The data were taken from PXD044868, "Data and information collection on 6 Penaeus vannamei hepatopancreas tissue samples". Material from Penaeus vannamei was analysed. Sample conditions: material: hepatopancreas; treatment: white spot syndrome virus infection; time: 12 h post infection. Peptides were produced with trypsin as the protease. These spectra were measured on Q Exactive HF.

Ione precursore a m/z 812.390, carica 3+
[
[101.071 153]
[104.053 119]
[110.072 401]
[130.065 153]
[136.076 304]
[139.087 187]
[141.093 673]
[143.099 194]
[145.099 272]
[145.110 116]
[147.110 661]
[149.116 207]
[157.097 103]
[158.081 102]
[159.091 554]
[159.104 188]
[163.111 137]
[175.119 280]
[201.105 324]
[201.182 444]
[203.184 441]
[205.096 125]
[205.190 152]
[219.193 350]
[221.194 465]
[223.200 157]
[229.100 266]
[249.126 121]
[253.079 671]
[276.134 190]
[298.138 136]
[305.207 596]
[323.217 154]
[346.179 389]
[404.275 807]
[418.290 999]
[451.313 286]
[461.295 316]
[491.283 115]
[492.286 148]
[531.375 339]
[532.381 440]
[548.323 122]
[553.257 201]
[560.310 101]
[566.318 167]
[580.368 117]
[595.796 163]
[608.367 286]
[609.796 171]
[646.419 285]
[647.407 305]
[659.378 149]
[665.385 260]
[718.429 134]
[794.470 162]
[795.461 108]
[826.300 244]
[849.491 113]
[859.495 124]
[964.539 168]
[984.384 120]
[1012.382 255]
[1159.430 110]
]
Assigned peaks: 101.07 (imm Q); 104.05 (imm M); 136.08 (imm Y); 159.09 (imm W); 249.13 (y2); 346.18 (y3); 566.32 (y8-NH3²⁺); 826.30 (b6); 964.54 (y6); 984.38 (a7); 1012.38 (b7); 1159.43 (b8)
Call: RC(cam)EC(cam)GYWFQLADAK(itraq8)PMV
Confidence: moderate, 70%
Precursor neutral mass: 2434.148 Da